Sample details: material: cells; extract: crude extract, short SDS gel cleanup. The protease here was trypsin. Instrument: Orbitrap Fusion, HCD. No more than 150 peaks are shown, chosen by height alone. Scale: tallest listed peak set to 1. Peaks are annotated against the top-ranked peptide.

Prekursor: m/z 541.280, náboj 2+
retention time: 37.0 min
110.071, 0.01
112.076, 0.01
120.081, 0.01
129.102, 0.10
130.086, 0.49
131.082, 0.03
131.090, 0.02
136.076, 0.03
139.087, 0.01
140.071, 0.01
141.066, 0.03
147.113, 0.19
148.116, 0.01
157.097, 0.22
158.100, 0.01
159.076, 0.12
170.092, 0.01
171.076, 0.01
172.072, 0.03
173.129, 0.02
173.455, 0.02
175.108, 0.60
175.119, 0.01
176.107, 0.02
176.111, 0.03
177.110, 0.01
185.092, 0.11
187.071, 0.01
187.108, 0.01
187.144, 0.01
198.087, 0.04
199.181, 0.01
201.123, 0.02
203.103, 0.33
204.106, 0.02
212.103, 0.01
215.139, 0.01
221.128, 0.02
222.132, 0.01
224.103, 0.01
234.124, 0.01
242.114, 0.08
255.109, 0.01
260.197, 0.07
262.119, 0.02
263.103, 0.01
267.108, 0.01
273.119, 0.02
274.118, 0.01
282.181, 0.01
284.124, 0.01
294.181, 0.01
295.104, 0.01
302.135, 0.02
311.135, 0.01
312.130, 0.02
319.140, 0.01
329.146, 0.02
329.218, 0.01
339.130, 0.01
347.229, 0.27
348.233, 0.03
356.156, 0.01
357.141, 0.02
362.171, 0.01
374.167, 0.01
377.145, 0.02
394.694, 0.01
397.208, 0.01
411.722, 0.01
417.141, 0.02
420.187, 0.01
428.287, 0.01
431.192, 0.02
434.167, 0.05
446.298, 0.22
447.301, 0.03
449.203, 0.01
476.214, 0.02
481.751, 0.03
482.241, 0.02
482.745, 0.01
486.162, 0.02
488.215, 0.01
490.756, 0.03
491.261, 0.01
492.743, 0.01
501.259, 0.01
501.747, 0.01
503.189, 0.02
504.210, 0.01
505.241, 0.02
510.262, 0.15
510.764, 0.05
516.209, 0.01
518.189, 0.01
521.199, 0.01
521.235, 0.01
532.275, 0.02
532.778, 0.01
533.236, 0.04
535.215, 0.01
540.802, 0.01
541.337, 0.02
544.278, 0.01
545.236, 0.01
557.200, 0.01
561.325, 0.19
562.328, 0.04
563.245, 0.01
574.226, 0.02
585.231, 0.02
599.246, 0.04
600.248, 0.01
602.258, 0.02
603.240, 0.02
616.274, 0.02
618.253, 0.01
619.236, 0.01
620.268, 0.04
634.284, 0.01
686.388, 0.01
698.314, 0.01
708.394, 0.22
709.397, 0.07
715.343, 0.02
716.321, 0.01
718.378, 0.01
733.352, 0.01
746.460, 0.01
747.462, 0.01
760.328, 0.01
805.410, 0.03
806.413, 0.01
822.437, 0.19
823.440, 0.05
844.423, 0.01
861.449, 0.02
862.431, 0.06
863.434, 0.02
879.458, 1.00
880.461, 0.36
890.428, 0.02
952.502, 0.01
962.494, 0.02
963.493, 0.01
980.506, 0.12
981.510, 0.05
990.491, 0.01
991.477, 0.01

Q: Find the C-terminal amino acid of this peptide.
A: K, that is, lysine.

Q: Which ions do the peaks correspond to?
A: [(147.113, "y1 +K"), (260.197, "y2 +I"), (347.229, "y3 +S"), (446.298, "y4 +V"), (561.325, "y5 +D"), (708.394, "y6 +F"), (822.437, "y7 +N"), (411.722, "y7^2"), (879.458, "y8 +G"), (980.506, "y9 +T"), (490.756, "y9^2"), (203.103, "b2 +TT"), (374.167, "b4 +GN"), (521.235, "b5 +F"), (129.102, "y1-H2O"), (130.086, "y1-NH3"), (329.218, "y3-H2O"), (428.287, "y4-H2O"), (805.410, "y7-NH3"), (861.449, "y8-H2O"), (862.431, "y8-NH3"), (962.494, "y9-H2O"), (481.751, "y9-H2O^2"), (482.241, "y9-NH3^2"), (185.092, "b2-H2O"), (242.114, "b3-H2O"), (356.156, "b4-H2O"), (357.141, "b4-NH3"), (504.210, "b5-NH3"), (618.253, "b6-H2O"), (619.236, "b6-NH3"), (175.108, "a2"), (532.275, "precursor-H2O^2"), (131.082, "internal TG-CO"), (141.066, "internal TG-H2O"), (159.076, "internal TG"), (172.072, "internal GN"), (173.129, "internal SI-CO"), (187.108, "internal VS"), (201.123, "internal SI"), (234.124, "internal NF-CO"), (255.109, "internal TGN-H2O"), (262.119, "internal NF"), (263.103, "internal FD"), (273.119, "internal TGN"), (284.124, "internal DVS-H2O"), (302.135, "internal DVS"), (319.140, "internal GNF"), (362.171, "internal FDV"), (377.145, "internal NFD"), (420.187, "internal TGNF"), (434.167, "internal GNFD"), (449.203, "internal FDVS"), (476.214, "internal NFDV"), (120.081, "imm. F"), (131.090, "y1-NH3+i"), (148.116, "y1+i"), (176.111, "a2+i"), (204.106, "b2+i"), (348.233, "y3+i"), (447.301, "y4+i"), (482.745, "y9-NH3^2+i"), (491.261, "y9^2+i"), (532.778, "precursor-H2O^2+i"), (562.328, "y5+i"), (709.397, "y6+i"), (806.413, "y7-NH3+i"), (823.440, "y7+i"), (863.434, "y8-NH3+i"), (880.461, "y8+i"), (963.493, "y9-H2O+i"), (981.510, "y9+i")]

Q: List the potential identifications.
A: TTGNFDVSIK
Posterior probability: 0.99

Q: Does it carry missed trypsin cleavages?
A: No site was missed.

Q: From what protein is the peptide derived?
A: Large ribosomal subunit protein bL9 (rplI, A0A2D3W6H0, Sulfurospirillum cavolei), residues 116 to 125 (shared; other genes: 1).